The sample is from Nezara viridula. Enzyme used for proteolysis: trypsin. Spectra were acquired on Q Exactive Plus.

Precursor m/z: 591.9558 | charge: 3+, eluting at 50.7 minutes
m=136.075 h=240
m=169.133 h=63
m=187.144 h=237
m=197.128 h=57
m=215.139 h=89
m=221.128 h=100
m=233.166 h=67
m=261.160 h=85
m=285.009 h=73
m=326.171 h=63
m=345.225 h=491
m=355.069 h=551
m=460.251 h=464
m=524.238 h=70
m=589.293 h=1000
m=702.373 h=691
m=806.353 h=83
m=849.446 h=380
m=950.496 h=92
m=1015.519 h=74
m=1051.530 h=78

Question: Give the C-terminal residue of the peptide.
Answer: The residue is arginine (R).

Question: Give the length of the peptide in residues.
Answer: It contains 15 residues.

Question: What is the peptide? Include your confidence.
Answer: {"LTESEYTTFLEDLGR": 0.99}

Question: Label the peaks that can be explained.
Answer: 589.293 y5; 702.373 y6; 345.225 y3; 460.251 y4; 849.446 y7; 136.075 immonium Y; 187.144 a2; 950.496 y8; 215.139 b2; 261.160 FL internal; 806.353 b7-H2O; 1051.530 y9; 233.166 FL-CO internal; 326.171 b3-H2O; 197.128 b2-H2O

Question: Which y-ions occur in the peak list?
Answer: y3, y4, y5, y6, y7, y8 and y9.